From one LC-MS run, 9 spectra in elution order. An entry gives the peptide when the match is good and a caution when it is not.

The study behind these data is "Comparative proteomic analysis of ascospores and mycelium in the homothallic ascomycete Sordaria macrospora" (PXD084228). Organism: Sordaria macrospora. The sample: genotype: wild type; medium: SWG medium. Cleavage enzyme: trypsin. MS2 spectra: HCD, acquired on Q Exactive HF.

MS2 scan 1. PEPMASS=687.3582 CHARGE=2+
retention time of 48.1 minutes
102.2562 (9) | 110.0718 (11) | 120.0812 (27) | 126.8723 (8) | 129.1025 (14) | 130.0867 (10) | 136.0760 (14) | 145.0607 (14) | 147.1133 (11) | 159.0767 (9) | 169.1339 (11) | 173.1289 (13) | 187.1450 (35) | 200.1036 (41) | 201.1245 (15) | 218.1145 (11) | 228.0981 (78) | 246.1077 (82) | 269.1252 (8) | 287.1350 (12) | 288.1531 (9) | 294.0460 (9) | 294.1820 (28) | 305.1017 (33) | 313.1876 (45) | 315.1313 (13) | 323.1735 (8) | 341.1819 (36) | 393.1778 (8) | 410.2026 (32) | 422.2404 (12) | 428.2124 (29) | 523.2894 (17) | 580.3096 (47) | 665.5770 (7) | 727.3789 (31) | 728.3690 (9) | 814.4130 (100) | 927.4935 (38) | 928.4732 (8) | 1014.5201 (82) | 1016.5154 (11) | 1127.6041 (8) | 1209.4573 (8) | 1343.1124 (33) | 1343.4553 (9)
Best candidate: SGTISISFGTQFK picked at isotope +1
Est. probability: 90%
Fragment annotation:
102.2562 (9) unknown | 110.0718 (11) unknown | 120.0812 (27) immonium F | 126.8723 (8) unknown | 129.1025 (14) y1-H2O | 130.0867 (10) y1-NH3 | 136.0760 (14) unknown | 145.0607 (14) b2 | 147.1133 (11) y1 | 159.0767 (9) internal GT | 169.1339 (11) unknown | 173.1289 (13) internal IS-CO | 187.1450 (35) unknown | 200.1036 (41) unknown | 201.1245 (15) internal IS | 218.1145 (11) a3 | 228.0981 (78) b3-H2O | 246.1077 (82) b3 | 269.1252 (8) internal GTQ-H2O | 287.1350 (12) internal GTQ | 288.1531 (9) internal SIS | 294.0460 (9) unknown | 294.1820 (28) y2 | 305.1017 (33) unknown | 313.1876 (45) unknown | 315.1313 (13) unknown | 323.1735 (8) unknown | 341.1819 (36) b4-H2O | 393.1778 (8) internal SFGT | 410.2026 (32) unknown | 422.2404 (12) y3 | 428.2124 (29) b5-H2O | 523.2894 (17) y4 | 580.3096 (47) y5 | 665.5770 (7) unknown | 727.3789 (31) y6 | 728.3690 (9) unknown | 814.4130 (100) y7 | 927.4935 (38) y8 | 928.4732 (8) unknown | 1014.5201 (82) y9 | 1016.5154 (11) unknown | 1127.6041 (8) y10 | 1209.4573 (8) unknown | 1343.1124 (33) unknown | 1343.4553 (9) unknown

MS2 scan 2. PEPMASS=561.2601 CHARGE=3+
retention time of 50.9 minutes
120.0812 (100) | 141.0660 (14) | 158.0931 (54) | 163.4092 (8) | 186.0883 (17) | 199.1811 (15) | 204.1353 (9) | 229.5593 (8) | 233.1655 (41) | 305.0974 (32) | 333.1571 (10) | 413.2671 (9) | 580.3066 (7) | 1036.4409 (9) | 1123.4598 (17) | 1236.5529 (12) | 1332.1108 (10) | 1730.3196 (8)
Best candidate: NAFIISSDFC[Carbamidomethyl]HWGK
Est. probability: 90%
From protein: MEMO1 protein (SMACR_07390, A0A8S8ZME7)
Fragment annotation:
120.0812 (100) immonium F | 141.0660 (14) unknown | 158.0931 (54) a2 | 163.4092 (8) unknown | 186.0883 (17) b2 | 199.1811 (15) unknown | 204.1353 (9) y2 | 229.5593 (8) unknown | 233.1655 (41) unknown | 305.0974 (32) unknown | 333.1571 (10) b3 | 413.2671 (9) unknown | 580.3066 (7) unknown | 1036.4409 (9) y8 | 1123.4598 (17) y9 | 1236.5529 (12) y10 | 1332.1108 (10) unknown | 1730.3196 (8) unknown

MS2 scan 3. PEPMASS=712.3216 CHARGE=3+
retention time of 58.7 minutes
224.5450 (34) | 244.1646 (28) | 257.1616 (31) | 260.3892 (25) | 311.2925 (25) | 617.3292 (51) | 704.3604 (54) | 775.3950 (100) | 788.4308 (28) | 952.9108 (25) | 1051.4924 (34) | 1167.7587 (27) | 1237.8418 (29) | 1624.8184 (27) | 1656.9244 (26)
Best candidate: NSGNAGYC[Carbamidomethyl]FIEFASAEAAQK
Est. probability: 60%
Also possible: something unlisted (40%)
Fragment annotation:
224.5450 (34) unknown | 244.1646 (28) unknown | 257.1616 (31) y2-H2O | 260.3892 (25) unknown | 311.2925 (25) unknown | 617.3292 (51) y6 | 704.3604 (54) y7 | 775.3950 (100) y8 | 788.4308 (28) unknown | 952.9108 (25) unknown | 1051.4924 (34) y10 | 1167.7587 (27) unknown | 1237.8418 (29) unknown | 1624.8184 (27) unknown | 1656.9244 (26) unknown

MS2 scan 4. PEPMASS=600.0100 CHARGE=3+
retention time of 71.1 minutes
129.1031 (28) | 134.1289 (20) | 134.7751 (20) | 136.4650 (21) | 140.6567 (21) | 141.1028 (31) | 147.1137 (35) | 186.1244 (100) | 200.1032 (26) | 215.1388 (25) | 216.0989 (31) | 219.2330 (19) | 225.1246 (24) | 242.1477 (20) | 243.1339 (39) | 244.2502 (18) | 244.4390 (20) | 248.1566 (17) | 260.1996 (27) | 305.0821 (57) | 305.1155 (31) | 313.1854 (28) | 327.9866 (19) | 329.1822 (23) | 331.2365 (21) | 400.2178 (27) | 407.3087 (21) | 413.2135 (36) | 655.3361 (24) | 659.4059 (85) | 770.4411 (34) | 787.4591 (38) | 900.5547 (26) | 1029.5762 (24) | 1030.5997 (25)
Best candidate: not identified

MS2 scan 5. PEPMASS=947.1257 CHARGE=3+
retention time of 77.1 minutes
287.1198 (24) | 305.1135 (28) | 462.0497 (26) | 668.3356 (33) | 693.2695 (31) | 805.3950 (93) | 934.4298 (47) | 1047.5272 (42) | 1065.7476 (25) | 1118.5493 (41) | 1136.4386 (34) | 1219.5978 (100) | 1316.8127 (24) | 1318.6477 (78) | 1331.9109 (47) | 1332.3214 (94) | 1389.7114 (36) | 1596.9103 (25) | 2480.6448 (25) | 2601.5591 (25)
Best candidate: C[Carbamidomethyl]PSDLHPMAQLSLAVTALEHTSSFAR
Est. probability: 90%
From protein: Citrate synthase (SMACR_02401, A0A8S8ZFM5)
Fragment annotation:
287.1198 (24) unknown | 305.1135 (28) unknown | 462.0497 (26) unknown | 668.3356 (33) y6 | 693.2695 (31) unknown | 805.3950 (93) y7 | 934.4298 (47) y8 | 1047.5272 (42) y9 | 1065.7476 (25) unknown | 1118.5493 (41) y10 | 1136.4386 (34) unknown | 1219.5978 (100) y11 | 1316.8127 (24) unknown | 1318.6477 (78) unknown | 1331.9109 (47) unknown | 1332.3214 (94) unknown | 1389.7114 (36) y13 | 1596.9103 (25) unknown | 2480.6448 (25) unknown | 2601.5591 (25) unknown

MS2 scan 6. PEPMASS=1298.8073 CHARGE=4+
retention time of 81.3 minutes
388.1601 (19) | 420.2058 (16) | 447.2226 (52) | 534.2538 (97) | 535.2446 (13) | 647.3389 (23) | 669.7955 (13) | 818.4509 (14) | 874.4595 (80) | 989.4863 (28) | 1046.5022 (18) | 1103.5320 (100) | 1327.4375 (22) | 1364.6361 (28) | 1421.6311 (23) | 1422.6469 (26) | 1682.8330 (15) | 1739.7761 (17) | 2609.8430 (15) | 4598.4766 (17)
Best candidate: unknown

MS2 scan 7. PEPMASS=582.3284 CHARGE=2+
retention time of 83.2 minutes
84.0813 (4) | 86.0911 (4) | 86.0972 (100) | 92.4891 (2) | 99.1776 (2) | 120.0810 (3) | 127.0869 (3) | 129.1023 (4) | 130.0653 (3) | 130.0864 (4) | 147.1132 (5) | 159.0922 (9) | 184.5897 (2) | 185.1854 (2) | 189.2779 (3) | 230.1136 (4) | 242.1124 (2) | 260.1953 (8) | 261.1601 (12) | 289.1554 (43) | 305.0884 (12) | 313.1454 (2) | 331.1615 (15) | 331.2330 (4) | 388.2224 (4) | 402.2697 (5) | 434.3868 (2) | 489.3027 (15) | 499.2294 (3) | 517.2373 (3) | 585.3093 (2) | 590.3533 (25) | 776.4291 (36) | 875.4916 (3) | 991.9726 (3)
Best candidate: no peptide assigned

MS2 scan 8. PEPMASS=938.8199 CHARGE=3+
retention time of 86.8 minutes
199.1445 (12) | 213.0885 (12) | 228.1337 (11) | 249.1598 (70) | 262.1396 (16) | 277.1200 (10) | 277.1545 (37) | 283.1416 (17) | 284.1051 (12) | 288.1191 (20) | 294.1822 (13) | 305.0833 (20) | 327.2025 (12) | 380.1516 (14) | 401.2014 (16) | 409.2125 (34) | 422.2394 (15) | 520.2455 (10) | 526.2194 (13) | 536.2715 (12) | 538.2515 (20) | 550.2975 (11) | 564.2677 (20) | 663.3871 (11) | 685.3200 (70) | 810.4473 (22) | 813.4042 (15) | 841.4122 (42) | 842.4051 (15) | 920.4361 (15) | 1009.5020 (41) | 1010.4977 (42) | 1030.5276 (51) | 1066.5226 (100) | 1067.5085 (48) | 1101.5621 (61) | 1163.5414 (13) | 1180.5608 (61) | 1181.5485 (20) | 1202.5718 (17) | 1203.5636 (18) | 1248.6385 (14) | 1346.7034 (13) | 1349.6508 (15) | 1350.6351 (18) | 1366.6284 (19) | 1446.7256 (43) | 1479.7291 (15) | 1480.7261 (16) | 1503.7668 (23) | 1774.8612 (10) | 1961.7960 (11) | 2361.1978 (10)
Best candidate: not identified
Seems to contain ions of: LYTDAINEAQTILWNGPAGVFEFDK, 3+, precursor 938.13. Ions: 262.1396 y2, 277.1545 b2, 538.2515 y4, 564.2677 b5, 685.3200 y5, 841.4122 y7, 920.4361 b8, 1009.5020 y9, 1066.5226 y10, 1180.5608 y11, 1479.7291 y13

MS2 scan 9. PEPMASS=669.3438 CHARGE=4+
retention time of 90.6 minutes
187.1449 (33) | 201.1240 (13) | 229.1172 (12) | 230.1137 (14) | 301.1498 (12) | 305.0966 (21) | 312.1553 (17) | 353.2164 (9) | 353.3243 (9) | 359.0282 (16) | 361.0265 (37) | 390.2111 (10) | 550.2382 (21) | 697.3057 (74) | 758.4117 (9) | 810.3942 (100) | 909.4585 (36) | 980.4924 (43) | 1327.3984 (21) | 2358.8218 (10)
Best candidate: no reliable match